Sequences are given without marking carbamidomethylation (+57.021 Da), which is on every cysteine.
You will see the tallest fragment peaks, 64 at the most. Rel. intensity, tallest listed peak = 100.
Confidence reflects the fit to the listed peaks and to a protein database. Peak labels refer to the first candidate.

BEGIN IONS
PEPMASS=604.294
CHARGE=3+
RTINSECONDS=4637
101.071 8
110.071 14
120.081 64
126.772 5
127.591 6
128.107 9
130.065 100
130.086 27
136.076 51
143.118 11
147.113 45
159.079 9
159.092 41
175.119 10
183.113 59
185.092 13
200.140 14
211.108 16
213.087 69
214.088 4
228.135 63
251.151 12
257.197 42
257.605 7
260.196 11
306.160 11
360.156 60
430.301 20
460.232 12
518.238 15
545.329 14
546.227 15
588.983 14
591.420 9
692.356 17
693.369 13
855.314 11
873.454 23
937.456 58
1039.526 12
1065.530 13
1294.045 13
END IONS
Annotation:
* 120.081 = imm(F)
* 130.086 = y1-17
* 147.113 = y1
* 159.092 = imm(W)
* 200.140 = a2
* 211.108 = b2-17
* 228.135 = b2
* 260.196 = y2
* 360.156 = int. PDF
* 430.301 = y4
* 460.232 = y9-18^2
* 545.329 = y5
* 692.356 = y6
* 937.456 = y9
Best match: LNPDFWTGSTM(ox)DGILK
P(correct): 0.90
Competing matches: none
PTMs: oxidation on M11; Formula: C81H123N19O26S; Theoretical neutral mass: 1809.8607 Da; Matched intensity: 44%; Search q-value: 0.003; Protein: MIP05510p (CG12973, Q9VP43); Species: Drosophila melanogaster; Order not fixed by the main ion series: L1-N2, P3-T7, G8-T10, G13-I14

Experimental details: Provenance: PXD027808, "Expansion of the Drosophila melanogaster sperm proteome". The sample was obtained from Drosophila melanogaster. Sample details: strain: w1118; material: sperm from seminal vesicles; time: 7 days old; medium: cornmeal medium. Cleaved with trypsin. Instrument = Q Exactive.